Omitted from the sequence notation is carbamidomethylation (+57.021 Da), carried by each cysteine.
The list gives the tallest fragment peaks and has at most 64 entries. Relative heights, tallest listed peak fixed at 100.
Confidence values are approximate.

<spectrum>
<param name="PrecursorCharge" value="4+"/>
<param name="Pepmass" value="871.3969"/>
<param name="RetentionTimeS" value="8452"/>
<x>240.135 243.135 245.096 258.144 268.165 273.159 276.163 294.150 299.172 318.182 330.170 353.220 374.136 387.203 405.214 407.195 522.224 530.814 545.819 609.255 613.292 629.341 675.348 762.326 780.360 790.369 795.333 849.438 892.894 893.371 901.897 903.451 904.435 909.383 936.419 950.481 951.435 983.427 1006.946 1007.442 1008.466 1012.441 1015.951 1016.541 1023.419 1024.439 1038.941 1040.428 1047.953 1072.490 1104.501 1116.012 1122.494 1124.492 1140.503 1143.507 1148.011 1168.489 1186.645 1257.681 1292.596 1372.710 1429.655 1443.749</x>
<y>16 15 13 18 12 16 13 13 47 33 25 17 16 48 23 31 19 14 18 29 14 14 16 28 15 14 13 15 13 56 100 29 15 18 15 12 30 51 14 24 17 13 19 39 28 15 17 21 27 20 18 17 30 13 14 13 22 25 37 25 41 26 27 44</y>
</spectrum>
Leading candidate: not identified
Observed mass: 3481.558 Da

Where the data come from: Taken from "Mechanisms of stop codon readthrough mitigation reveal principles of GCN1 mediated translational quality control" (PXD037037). The study's record names Caenorhabditis elegans and Homo sapiens. enzyme=trypsin. Run on Q Exactive HF, fragmented with HCD.